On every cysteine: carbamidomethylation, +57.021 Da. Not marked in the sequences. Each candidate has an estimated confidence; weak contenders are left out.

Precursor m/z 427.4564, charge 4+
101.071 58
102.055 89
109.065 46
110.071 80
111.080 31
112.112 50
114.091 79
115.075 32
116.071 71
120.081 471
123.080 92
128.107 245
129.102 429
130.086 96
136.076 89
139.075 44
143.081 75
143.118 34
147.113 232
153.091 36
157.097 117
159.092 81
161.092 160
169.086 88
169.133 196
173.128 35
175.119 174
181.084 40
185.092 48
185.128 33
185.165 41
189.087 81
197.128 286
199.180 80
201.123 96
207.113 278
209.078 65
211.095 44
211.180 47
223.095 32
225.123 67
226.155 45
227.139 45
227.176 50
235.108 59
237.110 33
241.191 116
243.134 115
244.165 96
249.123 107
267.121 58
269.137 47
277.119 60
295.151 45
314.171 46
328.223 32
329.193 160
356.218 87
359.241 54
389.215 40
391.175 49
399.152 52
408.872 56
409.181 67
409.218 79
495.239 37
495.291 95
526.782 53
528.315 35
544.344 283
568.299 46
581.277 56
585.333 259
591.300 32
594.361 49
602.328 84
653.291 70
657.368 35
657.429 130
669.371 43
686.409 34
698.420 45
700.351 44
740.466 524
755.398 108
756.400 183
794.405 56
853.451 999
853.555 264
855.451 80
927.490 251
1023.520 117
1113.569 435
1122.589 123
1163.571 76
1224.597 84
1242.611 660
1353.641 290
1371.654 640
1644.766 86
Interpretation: TSFEEWARPGHFSR
Confidence: 99%
PTMs: none | Formula: C77H107N23O22 | Precursor error: +0.2 ppm | Cleavages seen: 8 of 13 | Protein: Photosystem I P700 chlorophyll a apoprotein A1 (psaA, Q3C1H8) | Precursor neutral mass: 1705.796 Da | Residues whose order the peaks leave open: T1-S2, A7-R8, P9-H11, F12-S13
Peaks accounted for:
- immonium E, 102.055
- immonium H, 110.071
- immonium F, 120.081
- immonium W, 159.092
- a2, 161.092
- y1, 175.119
- b2, 189.087
- y3, 409.218
- y6, 700.351
- y8, 927.490
- y9, 1113.569
- y10-H2O, 1224.597
- y10, 1242.611
- y11-H2O, 1353.641
- y11, 1371.654

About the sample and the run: The analysed material came from Nicotiana benthamiana. Conditions of this sample: material: leaf nuclear fractions and isolated Cajal bodies; extract: fluorescence-activated sorted nuclei and particles, crosslink reversed; method: label-free, Orbitrap Exploris 480, top20 HCD; pooled peak list. Protease used: trypsin. Processing: isotope clusters collapsed and converted to charge 1; other peaks left as measured.